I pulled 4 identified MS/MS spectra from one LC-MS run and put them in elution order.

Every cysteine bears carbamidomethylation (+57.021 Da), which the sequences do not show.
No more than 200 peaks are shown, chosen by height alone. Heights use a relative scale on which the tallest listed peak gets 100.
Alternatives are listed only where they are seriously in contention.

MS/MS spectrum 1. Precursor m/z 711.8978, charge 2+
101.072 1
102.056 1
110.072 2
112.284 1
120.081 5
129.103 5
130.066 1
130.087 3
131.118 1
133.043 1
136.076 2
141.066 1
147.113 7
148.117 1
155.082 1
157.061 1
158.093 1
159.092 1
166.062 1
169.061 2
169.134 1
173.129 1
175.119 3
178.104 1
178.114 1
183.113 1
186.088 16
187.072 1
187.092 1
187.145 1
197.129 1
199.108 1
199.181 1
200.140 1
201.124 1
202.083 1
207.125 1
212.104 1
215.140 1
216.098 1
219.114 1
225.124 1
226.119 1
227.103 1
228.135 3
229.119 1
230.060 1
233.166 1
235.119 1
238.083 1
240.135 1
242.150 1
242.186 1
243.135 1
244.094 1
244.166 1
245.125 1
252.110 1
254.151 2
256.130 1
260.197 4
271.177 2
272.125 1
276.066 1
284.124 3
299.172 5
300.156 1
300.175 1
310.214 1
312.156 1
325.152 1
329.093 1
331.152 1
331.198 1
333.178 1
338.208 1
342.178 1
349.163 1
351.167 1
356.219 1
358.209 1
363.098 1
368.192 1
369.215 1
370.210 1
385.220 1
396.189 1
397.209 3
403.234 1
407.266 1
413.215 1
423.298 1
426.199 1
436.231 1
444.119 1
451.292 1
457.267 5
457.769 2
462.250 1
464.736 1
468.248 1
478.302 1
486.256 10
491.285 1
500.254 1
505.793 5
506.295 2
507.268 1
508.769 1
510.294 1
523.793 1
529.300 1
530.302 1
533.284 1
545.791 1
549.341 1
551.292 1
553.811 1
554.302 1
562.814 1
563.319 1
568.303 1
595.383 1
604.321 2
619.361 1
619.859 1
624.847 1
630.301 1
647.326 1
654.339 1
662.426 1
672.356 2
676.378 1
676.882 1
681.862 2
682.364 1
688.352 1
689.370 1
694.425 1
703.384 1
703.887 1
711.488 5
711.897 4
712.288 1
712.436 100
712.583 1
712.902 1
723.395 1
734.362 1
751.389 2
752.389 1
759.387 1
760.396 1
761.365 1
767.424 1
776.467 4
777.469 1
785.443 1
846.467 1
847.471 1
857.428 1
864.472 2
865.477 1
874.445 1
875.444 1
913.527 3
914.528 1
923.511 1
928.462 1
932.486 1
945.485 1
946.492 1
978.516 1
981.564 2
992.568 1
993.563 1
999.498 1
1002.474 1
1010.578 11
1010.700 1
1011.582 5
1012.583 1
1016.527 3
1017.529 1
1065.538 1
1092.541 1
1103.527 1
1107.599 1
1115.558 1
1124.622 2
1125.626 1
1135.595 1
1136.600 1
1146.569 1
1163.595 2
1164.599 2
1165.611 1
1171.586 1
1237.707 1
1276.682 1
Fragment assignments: y1 147.113, y2 260.197, y3 407.266, y4 478.302, y5 549.341, y6 662.426, y7 776.467, y8 913.527, y8++ 457.267, y9 1010.578, y9++ 505.793, y10 1124.622, y10++ 562.814, y11 1237.707, y11++ 619.361, y12++ 676.378, b2 186.088, b3 299.172, b4 413.215, b6 647.326, b7 761.365, b8 874.445, b9 945.485, b10 1016.527, b10++ 508.769, b11 1163.595, b12 1276.682, y1-H2O 129.103, y1-NH3 130.087, y2-H2O 242.186, y10-NH3 1107.599, y10-NH3++ 554.302, b2-NH3 169.061, b4-NH3 396.189, b6-NH3 630.301, b8-NH3 857.428, b9-NH3 928.462, b9-NH3++ 464.736, b10-NH3 999.498, b10-NH3++ 500.254, b11-NH3 1146.569, a2 158.093, a3 271.177, a4 385.220, a11 1135.595, prec-NH3++ 703.384, prec++ 711.897, internal NI-CO 200.140, internal PH-CO 207.125, internal NP 212.104, internal AF 219.114, internal NI 228.135, internal PH 235.119, internal HN 252.110, internal NIN 342.178, internal NPH 349.163, internal NLAA 370.210, internal LAAF 403.234, internal HNLA 436.231, internal PHNLA 533.284, internal PHNLAA 604.321, immonium H 110.072, immonium F 120.081, y1 M+1 148.117, b2 M+1 187.092, b3 M+1 300.175, y8++ M+1 457.769, y9++ M+1 506.295, y10++ M+1 563.319, y11++ M+1 619.859, y12++ M+1 676.882, prec-NH3++ M+1 703.887, y7 M+1 777.469, b8 M+1 875.444, y8 M+1 914.528, b9 M+1 946.492, y9 M+1 1011.582, y9 M+2 1012.583, b10 M+1 1017.529, y10 M+1 1125.626, a11 M+1 1136.600, b11 M+1 1164.599, b11 M+2 1165.611
Hits:
#1 ANINPHNLAAFLK: 0.99
Bond coverage: 12 of 12; Protein: Uncharacterized protein ZK1073.1-like (LOC116302426, A0A6P8IKT5)

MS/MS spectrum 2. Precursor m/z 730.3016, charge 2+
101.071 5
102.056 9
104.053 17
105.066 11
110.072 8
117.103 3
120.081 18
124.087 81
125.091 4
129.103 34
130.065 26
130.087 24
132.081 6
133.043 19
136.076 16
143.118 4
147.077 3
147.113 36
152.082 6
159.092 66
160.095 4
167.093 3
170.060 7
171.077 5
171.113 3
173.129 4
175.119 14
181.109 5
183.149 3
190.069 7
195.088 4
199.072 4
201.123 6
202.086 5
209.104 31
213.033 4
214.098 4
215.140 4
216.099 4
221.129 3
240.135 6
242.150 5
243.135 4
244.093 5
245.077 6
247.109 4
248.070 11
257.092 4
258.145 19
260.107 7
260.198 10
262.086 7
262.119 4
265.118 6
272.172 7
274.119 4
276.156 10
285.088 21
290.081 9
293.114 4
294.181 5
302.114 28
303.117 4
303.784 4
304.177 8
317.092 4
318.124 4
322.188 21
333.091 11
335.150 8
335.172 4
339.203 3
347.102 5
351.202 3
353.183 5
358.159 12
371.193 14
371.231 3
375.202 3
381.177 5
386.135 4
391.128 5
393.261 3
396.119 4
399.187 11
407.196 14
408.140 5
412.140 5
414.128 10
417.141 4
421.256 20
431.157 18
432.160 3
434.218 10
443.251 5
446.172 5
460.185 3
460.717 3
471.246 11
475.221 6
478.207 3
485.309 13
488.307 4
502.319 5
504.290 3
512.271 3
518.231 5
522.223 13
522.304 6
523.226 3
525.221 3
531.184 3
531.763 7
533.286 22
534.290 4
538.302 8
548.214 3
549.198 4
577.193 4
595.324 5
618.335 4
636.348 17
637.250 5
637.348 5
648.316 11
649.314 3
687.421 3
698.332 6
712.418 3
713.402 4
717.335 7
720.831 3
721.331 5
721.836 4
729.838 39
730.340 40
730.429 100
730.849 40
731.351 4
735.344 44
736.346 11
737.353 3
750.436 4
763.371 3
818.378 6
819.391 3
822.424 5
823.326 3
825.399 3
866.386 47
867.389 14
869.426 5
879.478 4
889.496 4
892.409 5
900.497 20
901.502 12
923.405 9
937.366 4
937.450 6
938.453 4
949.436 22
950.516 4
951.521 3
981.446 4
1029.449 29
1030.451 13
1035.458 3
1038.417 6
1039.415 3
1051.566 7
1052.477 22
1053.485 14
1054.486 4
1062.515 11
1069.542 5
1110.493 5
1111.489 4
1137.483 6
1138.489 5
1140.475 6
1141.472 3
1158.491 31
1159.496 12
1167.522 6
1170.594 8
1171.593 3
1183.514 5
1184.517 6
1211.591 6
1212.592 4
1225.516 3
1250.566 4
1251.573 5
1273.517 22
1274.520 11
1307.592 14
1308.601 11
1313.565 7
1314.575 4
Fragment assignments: y1 175.119, y2 335.150, y3 434.218, y4 533.286, y5 648.316, y6 735.344, y7 866.386, y8 1029.449, y9 1158.491, y10 1273.517, b2 302.114, b3 431.157, y2-NH3 318.124, y6-H2O 717.335, y9-H2O 1140.475, a2 274.119, internal DEY 408.140, immonium E 102.056, immonium M 104.053, immonium C(cam) 133.043, immonium Y 136.076, immonium W 159.092, immonium W M+1 160.095, b2 M+1 303.117, b3 M+1 432.160, y4 M+1 534.290, y5 M+1 649.314, y6 M+1 736.346, y6 M+2 737.353, y7 M+1 867.389, y8 M+1 1030.451, y9-H2O M+1 1141.472, y9 M+1 1159.496, y10 M+1 1274.520
Hits:
#1 WDEYMSDVVCR: 0.99
Bond coverage: 10 of 10; Protein: Uncharacterized protein LOC116307834 (LOC116307834, A0A6P8J886)

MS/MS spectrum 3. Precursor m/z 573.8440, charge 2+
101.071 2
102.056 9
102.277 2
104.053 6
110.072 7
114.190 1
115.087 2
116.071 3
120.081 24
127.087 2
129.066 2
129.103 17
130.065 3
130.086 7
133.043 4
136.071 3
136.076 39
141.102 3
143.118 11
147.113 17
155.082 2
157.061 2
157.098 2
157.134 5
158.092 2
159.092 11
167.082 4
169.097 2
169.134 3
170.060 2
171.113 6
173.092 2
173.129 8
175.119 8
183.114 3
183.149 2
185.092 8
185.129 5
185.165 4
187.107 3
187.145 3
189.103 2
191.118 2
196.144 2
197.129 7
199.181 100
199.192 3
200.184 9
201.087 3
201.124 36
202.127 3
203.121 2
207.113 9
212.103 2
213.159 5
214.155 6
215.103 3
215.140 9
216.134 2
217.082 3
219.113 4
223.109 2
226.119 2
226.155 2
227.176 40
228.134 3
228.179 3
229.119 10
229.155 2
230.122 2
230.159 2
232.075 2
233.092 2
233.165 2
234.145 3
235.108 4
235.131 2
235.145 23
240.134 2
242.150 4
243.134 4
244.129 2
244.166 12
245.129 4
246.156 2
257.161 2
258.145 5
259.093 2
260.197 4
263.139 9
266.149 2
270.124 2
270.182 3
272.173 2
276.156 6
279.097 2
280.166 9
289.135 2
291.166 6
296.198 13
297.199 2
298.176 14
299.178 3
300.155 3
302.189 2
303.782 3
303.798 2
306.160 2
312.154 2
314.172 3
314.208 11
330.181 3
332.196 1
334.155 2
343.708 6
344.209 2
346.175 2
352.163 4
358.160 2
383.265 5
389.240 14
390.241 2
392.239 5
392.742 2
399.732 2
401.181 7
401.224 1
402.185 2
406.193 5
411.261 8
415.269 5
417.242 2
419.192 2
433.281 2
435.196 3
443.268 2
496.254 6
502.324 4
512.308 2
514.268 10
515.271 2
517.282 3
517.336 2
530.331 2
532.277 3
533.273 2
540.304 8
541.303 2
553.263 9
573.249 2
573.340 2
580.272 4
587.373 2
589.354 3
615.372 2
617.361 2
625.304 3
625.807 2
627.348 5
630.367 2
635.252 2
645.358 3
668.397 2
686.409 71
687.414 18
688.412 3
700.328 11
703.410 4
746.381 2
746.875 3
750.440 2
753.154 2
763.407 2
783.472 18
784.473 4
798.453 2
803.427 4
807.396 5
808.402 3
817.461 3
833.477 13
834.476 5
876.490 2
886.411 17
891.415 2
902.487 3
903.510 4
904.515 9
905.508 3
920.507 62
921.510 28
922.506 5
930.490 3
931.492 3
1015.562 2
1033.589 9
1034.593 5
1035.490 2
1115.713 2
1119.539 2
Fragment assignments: y1 147.113, y2 276.156, y3 389.240, y4 502.324, y5 589.354, y6 686.409, y6++ 343.708, y7 833.477, y7++ 417.242, y8 920.507, y9 1033.589, b2 227.176, b3 314.208, b6 645.358, y1-H2O 129.103, y1-NH3 130.086, y2-H2O 258.145, y6-H2O 668.397, b3-H2O 296.198, b4-H2O 443.268, b6-H2O 627.348, a2 199.181, internal PS-CO 157.098, internal PS-H2O 167.082, internal LS-CO 173.129, internal LS-H2O 183.114, internal PS 185.092, internal LS 201.124, internal SF-CO 207.113, internal IE-CO 215.140, internal SF 235.108, internal IE 243.134, internal FP 245.129, internal PSI-H2O 280.166, internal PSI 298.176, internal PSII 411.261, internal SFPS 419.192, internal PSIIE 540.304, immonium E 102.056, immonium F 120.081, a2 M+1 200.184, internal LS M+1 202.127, b2 M+1 228.179, b3-H2O M+1 297.199, internal PSI M+1 299.178, y6++ M+1 344.209, y3 M+1 390.241, internal PSIIE M+1 541.303, y6 M+1 687.414, y6 M+2 688.412, y7 M+1 834.476, y8 M+1 921.510, y8 M+2 922.506, y9 M+1 1034.593
Hits:
#1 LLSFPSIIEK: 0.99
Bond coverage: 9 of 9; Protein: ATPase ASNA1 homolog (LOC116288856, A0A6P8HG64)

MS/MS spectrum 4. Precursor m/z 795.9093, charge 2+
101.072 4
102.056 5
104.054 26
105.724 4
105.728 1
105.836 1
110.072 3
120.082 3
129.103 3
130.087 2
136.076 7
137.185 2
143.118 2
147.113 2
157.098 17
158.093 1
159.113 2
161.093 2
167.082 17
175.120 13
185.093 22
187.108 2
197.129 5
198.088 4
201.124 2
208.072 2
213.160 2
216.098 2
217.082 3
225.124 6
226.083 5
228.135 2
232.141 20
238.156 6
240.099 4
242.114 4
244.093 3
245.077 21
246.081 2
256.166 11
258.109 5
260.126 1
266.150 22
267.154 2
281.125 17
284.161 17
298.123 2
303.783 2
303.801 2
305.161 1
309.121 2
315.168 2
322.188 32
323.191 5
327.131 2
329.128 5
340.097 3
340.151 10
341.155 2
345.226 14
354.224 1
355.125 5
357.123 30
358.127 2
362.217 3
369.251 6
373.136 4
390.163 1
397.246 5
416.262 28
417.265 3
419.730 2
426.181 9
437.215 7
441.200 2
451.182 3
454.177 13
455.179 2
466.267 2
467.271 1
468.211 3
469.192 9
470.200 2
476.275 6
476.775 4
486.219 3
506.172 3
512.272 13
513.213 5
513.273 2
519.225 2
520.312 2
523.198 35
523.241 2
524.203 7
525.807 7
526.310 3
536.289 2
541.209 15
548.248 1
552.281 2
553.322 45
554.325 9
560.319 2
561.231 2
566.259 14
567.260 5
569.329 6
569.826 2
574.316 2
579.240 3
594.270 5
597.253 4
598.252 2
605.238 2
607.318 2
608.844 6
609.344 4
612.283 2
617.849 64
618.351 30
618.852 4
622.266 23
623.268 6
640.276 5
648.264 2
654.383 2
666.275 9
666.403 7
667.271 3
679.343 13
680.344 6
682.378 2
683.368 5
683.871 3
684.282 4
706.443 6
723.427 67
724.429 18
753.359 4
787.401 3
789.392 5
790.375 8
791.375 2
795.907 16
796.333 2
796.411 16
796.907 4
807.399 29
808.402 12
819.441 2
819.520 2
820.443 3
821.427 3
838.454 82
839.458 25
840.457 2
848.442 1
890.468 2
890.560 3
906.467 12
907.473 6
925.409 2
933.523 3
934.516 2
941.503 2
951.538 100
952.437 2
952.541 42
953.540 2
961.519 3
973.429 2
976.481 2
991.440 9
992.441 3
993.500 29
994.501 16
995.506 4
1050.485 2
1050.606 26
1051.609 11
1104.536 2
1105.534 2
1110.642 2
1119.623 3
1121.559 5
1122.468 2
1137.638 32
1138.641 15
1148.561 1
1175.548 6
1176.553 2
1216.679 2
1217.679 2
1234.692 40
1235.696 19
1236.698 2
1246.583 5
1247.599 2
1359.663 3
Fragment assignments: y1 175.120, y2 232.141, y3 345.226, y4 416.262, y5 553.322, y6 666.403, y7 723.427, y7++ 362.217, y8 838.454, y8++ 419.730, y9 951.538, y9++ 476.275, y10 1050.606, y10++ 525.807, y11 1137.638, y11++ 569.329, y12 1234.692, y12++ 617.849, y13++ 683.368, b2 226.083, b3 357.123, b4 454.177, b5 541.209, b6 640.276, b7 753.359, b9 925.409, b11 1175.548, b12 1246.583, b13 1359.663, y1-NH3 158.093, y5-NH3 536.289, y8-H2O 820.443, y8-NH3 821.427, y9-H2O 933.523, y11-H2O 1119.623, y11-H2O++ 560.319, y12-H2O 1216.679, y12-H2O++ 608.844, b2-H2O 208.072, b3-NH3 340.097, b5-H2O 523.198, b6-H2O 622.266, a2 198.088, a3 329.128, a4 426.181, a5 513.213, a6 612.283, prec-NH3++ 787.401, prec++ 795.907, internal PS-CO 157.098, internal SV-CO 159.113, internal PS-H2O 167.082, internal PS 185.093, internal SV 187.108, internal VI 213.160, internal PSV-H2O 266.150, internal PSV 284.161, internal IHA 322.188, internal PSVI 397.246, internal PSVID 512.272, immonium Q 101.072, immonium M 104.054, immonium H 110.072, internal PSV-H2O M+1 267.154, internal IHA M+1 323.191, b3 M+1 358.127, y4 M+1 417.265, b4 M+1 455.179, y9++ M+1 476.775, internal PSVID M+1 513.273, b5-H2O M+1 524.203, y10++ M+1 526.310, y5 M+1 554.325, y11++ M+1 569.826, y12-H2O++ M+1 609.344, y12++ M+1 618.351, y12++ M+2 618.852, b6-H2O M+1 623.268, y13++ M+1 683.871, y7 M+1 724.429, prec++ M+1 796.411, prec++ M+2 796.907, y8 M+1 839.458, y8 M+2 840.457, y9 M+1 952.541, y9 M+2 953.540, y10 M+1 1051.609, y11 M+1 1138.641, b11 M+1 1176.553, y12-H2O M+1 1217.679, y12 M+1 1235.696, y12 M+2 1236.698
Hits:
#1 [-17.0265]-QNMPSVIDGIHALGR: 0.99
Bond coverage: 13 of 14; Protein: Transgelin-3-like (LOC116290246, A0A6P8H9H3)

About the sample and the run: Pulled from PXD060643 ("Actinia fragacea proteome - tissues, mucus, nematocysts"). The biological source of the sample is Actinia fragacea. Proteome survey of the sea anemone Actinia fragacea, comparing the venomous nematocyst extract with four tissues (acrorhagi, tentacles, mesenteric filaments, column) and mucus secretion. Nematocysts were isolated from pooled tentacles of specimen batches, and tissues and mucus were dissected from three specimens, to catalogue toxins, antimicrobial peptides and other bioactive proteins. enzyme=trypsin. Note that the data were acquired on Q Exactive HF with HCD fragmentation.